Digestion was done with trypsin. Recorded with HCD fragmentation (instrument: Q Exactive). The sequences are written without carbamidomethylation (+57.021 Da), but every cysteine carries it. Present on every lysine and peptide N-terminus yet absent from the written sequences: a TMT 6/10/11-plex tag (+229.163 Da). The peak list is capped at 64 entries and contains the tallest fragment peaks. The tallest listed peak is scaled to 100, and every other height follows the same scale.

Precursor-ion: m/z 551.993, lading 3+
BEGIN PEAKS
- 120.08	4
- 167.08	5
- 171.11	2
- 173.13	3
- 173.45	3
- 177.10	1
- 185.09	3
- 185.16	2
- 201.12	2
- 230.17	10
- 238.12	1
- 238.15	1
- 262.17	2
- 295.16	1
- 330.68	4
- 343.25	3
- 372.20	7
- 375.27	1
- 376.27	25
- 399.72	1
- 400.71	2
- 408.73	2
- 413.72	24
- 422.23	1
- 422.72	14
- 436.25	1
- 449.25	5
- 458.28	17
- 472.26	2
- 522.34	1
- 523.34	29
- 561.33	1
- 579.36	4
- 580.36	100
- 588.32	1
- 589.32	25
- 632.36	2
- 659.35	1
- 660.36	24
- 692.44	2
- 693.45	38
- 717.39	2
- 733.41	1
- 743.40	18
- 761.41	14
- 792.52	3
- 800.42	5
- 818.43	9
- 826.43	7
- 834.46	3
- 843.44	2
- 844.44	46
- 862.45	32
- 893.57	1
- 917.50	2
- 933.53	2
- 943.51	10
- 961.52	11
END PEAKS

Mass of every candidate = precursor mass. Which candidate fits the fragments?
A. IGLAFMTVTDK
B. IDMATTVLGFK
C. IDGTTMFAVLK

Option: B; peptide: IDMATTVLGFK. The counts of b and y ions that match are 2 for A, 13 for B and 4 for C.

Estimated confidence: 0.99
Fragment annotation: 120.08 immonium F; 171.11 int. LG; 173.13 int. TV-CO; 201.12 int. TV; 230.17 intact tag; 262.17 y2++; 343.25 b1; 376.27 y1; 458.28 b2; 523.34 y2; 561.33 a3; 580.36 y3; 589.32 b3; 632.36 a4; 660.36 b4; 693.45 y4; 733.41 a5; 743.40 b5-H2O; 761.41 b5; 792.52 y5; 834.46 a6; 844.44 b6-H2O; 862.45 b6; 933.53 a7; 943.51 b7-H2O; 961.52 b7